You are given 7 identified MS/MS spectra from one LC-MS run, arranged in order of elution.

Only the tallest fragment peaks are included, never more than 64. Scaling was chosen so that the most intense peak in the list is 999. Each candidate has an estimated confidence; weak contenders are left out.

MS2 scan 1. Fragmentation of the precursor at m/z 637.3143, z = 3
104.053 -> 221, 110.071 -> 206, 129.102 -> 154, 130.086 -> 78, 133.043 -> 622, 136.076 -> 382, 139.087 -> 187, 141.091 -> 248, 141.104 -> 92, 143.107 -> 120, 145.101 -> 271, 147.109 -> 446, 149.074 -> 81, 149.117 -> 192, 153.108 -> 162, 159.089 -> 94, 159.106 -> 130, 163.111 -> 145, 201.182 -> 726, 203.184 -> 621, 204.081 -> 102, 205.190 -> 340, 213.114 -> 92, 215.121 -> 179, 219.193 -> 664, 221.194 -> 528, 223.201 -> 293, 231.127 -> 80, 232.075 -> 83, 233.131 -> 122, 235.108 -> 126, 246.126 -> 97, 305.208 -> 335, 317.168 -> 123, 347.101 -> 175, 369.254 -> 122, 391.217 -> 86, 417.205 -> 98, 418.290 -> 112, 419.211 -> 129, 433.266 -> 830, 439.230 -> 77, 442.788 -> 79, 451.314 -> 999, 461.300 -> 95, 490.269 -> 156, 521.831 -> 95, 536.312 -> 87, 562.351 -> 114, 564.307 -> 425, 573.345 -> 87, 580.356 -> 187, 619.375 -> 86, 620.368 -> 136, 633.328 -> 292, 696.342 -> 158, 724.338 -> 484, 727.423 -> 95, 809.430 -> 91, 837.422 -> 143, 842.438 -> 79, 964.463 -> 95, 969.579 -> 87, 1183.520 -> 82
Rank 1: (+304.21)-QMC(+57.02)IC(+57.02)ADFEK(+304.21) - 0.99
Backbone bonds with an ion: 7 of 9
Assigned peaks:
* 104.05 = immonium M
* 133.04 = immonium C(cam)
* 305.21 = tag ion
* 347.10 = C(+57.02)AD internal
* 433.27 = b1
* 451.31 = y1
* 536.31 = a2
* 562.35 = y2-H2O
* 564.31 = b2
* 580.36 = y2
* 696.34 = a3
* 724.34 = b3
* 727.42 = y3
* 809.43 = a4
* 837.42 = b4
* 1183.52 = b7

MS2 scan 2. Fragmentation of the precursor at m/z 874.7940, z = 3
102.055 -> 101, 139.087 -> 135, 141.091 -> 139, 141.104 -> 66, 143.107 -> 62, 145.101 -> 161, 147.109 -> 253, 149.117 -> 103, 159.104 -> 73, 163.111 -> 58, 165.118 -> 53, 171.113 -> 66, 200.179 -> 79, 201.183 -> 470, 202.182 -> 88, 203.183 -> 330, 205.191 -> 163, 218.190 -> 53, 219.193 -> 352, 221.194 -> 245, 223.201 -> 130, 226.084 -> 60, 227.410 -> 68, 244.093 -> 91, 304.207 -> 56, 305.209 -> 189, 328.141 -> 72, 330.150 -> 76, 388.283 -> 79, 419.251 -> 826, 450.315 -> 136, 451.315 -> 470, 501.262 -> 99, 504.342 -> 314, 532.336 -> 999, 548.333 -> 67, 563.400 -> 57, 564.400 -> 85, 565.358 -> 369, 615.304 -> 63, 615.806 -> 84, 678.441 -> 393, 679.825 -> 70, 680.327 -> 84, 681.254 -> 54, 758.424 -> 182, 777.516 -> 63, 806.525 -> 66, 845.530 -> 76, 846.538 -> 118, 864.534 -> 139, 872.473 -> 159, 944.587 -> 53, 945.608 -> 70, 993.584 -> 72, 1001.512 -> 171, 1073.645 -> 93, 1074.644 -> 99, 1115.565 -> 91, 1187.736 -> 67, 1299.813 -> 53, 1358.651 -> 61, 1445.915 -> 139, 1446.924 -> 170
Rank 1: (+304.21)-NLPENENNETGLESVINK(+304.21) - 0.99
Backbone bonds with an ion: 13 of 17
Assigned peaks:
* 102.06 = immonium E
* 171.11 = GL internal
* 244.09 = EN internal
* 305.21 = tag ion
* 419.25 = b1
* 451.32 = y1
* 504.34 = a2
* 532.34 = b2
* 548.33 = y2-NH3
* 565.36 = y2
* 678.44 = y3
* 758.42 = b4
* 777.52 = y4
* 846.54 = y5-H2O
* 864.53 = y5
* 872.47 = b5
* 993.58 = y6
* 1001.51 = b6
* 1115.57 = b7
* 1358.65 = b9

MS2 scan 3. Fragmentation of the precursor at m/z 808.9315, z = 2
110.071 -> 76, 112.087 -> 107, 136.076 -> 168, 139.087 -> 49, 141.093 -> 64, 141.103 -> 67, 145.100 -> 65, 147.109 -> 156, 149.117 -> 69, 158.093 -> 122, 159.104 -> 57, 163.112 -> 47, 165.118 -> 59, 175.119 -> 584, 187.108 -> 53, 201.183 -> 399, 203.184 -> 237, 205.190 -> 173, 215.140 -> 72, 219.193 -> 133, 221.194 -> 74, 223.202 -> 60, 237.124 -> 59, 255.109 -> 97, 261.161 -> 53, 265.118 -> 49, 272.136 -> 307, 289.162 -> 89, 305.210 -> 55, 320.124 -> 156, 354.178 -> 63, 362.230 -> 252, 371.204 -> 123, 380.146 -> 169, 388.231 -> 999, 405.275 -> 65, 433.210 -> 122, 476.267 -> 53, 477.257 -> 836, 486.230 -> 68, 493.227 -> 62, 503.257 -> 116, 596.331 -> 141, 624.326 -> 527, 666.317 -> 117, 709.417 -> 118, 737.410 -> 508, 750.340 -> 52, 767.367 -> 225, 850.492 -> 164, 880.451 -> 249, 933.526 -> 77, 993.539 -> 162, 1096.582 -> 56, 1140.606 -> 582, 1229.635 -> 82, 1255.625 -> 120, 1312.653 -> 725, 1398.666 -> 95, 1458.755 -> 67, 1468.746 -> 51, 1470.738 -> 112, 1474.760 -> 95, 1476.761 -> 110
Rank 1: (+304.21)-GDFIITYDVNR - 0.99
Backbone bonds with an ion: 10 of 10
Assigned peaks:
* 112.09 = immonium R-NH3
* 136.08 = immonium Y
* 158.09 = y1-NH3
* 175.12 = y1
* 215.14 = IT internal
* 237.12 = TY-CO internal
* 261.16 = FI internal
* 265.12 = TY internal
* 272.14 = y2-NH3
* 289.16 = y2
* 305.21 = tag ion
* 362.23 = b1
* 371.20 = y3-NH3
* 380.15 = TYD internal
* 388.23 = y3
* 477.26 = b2
* 486.23 = y4-NH3
* 493.23 = ITYD internal
* 503.26 = y4
* 596.33 = a3
* 624.33 = b3
* 666.32 = y5
* 709.42 = a4
* 737.41 = b4
* 750.34 = y6-NH3
* 767.37 = y6
* 850.49 = b5
* 880.45 = y7
* 933.53 = b6-H2O
* 993.54 = y8
* 1096.58 = b7-H2O
* 1140.61 = y9
* 1229.64 = b8
* 1255.63 = y10

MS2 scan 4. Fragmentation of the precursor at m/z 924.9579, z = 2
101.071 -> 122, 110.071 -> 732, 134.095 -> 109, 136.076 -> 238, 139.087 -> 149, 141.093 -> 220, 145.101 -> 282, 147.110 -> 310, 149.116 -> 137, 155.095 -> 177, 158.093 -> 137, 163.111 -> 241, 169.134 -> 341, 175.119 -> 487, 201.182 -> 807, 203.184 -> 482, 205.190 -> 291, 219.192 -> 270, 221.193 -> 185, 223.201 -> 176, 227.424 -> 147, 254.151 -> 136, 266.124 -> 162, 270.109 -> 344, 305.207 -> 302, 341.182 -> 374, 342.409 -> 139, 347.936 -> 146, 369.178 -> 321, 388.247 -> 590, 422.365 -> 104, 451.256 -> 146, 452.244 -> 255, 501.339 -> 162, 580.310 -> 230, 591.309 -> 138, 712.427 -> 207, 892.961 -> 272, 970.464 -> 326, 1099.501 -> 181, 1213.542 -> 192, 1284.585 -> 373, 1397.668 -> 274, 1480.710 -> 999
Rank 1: (+304.21)-M(+15.99)LANENFEEYLR - 0.99
Backbone bonds with an ion: 7 of 11
Assigned peaks:
* 136.08 = immonium Y
* 158.09 = y1-NH3
* 175.12 = y1
* 452.24 = b1
* 580.31 = y4
* 892.96 = p-CH4SO++
* 970.46 = y7
* 1099.50 = y8
* 1213.54 = y9
* 1284.59 = y10
* 1397.67 = y11

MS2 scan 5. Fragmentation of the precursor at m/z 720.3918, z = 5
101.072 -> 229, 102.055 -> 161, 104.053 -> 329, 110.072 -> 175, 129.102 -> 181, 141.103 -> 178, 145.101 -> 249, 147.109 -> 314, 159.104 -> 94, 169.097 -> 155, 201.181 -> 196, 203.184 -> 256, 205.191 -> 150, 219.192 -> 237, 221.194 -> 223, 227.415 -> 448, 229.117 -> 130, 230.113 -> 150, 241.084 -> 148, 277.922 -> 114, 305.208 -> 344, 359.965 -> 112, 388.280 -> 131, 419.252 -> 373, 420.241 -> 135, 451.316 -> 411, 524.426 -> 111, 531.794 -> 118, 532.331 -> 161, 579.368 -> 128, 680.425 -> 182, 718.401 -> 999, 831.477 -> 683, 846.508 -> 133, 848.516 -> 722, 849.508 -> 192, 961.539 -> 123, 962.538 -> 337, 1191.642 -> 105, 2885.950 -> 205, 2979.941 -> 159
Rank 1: (+304.21)-NIADLMTQAGVEELDGENK(+304.21)IPATQK(+304.21) - 0.90
Backbone bonds with an ion: 10 of 24
Assigned peaks:
* 101.07 = immonium Q
* 102.06 = immonium E
* 104.05 = immonium M
* 141.10 = PA-CO internal
* 169.10 = PA internal
* 229.12 = DL internal
* 230.11 = TQ internal
* 419.25 = b1
* 451.32 = y1
* 532.33 = b2
* 579.37 = y2
* 680.43 = y3
* 718.40 = b4
* 831.48 = b5
* 848.52 = y5
* 962.54 = b6
* 1191.64 = b8

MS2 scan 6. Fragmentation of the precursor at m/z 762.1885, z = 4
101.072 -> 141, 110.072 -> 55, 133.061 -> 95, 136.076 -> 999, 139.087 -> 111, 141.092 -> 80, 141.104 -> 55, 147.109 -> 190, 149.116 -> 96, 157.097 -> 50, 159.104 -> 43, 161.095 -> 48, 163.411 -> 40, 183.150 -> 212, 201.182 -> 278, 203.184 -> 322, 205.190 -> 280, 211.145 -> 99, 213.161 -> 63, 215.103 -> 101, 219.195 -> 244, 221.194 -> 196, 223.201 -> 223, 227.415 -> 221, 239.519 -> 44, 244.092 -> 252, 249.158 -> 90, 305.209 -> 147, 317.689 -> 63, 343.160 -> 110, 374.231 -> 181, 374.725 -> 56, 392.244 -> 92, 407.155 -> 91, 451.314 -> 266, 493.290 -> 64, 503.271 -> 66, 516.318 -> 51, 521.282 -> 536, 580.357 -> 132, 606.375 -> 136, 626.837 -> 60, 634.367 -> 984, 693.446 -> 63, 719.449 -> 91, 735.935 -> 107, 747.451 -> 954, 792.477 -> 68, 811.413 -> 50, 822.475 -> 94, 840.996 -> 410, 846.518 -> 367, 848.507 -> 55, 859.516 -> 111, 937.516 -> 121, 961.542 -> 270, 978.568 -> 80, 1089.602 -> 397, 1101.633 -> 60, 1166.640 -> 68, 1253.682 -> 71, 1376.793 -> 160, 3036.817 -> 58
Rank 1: (+304.21)-SELLVDQYLPLTK(+304.21)DELEK(+304.21) - 0.99
Backbone bonds with an ion: 15 of 17
Assigned peaks:
* 101.07 = immonium Q
* 136.08 = immonium Y
* 215.10 = VD internal
* 244.09 = DQ internal
* 305.21 = tag ion
* 343.16 = VDQ internal
* 392.24 = b1
* 407.16 = DQY internal
* 451.31 = y1
* 493.29 = a2
* 503.27 = b2-H2O
* 521.28 = b2
* 580.36 = y2
* 606.38 = a3
* 634.37 = b3
* 693.45 = y3
* 735.94 = y7++
* 747.45 = b4
* 792.48 = y8++
* 822.48 = y4
* 841.00 = y9++
* 846.52 = b5
* 859.52 = PLTK(+304.21)D internal
* 937.52 = y5
* 961.54 = b6
* 1089.60 = b7

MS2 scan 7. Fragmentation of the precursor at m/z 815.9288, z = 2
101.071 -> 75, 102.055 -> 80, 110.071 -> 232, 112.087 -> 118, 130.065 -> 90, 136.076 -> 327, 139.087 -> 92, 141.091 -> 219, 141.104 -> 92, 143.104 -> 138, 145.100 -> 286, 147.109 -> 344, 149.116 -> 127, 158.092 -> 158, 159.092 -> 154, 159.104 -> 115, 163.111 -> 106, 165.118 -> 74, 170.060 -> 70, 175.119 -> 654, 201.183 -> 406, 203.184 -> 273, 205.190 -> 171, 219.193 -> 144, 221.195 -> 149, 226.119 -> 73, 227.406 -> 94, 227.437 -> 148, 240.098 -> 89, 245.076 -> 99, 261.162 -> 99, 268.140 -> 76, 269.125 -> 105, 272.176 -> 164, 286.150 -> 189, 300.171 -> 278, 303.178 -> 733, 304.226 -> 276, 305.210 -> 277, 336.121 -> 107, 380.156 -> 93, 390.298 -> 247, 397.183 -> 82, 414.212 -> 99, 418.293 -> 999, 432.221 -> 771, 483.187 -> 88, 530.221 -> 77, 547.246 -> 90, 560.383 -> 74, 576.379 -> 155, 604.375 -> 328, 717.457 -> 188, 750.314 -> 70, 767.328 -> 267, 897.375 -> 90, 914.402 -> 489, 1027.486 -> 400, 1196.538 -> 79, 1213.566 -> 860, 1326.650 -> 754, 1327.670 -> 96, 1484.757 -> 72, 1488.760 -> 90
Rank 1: (+304.21)-LWLFGYDEQR - 0.99
Backbone bonds with an ion: 8 of 9
Assigned peaks:
* 101.07 = immonium Q
* 102.06 = immonium E
* 112.09 = immonium R-NH3
* 136.08 = immonium Y
* 158.09 = y1-NH3
* 159.09 = immonium W
* 175.12 = y1
* 245.08 = DE internal
* 261.16 = LF internal
* 272.18 = WL-CO internal
* 286.15 = y2-NH3
* 300.17 = WL internal
* 303.18 = y2
* 336.12 = GYD internal
* 390.30 = a1
* 414.21 = y3-H2O
* 418.29 = b1
* 432.22 = y3
* 483.19 = FGYD internal
* 530.22 = y4-NH3
* 547.25 = y4
* 576.38 = a2
* 604.38 = b2
* 717.46 = b3
* 750.31 = y6-NH3
* 767.33 = y6
* 897.38 = y7-NH3
* 914.40 = y7
* 1027.49 = y8
* 1196.54 = y9-NH3
* 1213.57 = y9

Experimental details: The specimen is from Capra hircus. Experimental condition: strain: Anhui white goat; material: ovary; itraq mix: prepubertal and pubertal ovaries. Peptides were generated by digestion with trypsin. These spectra were measured on Q Exactive HF.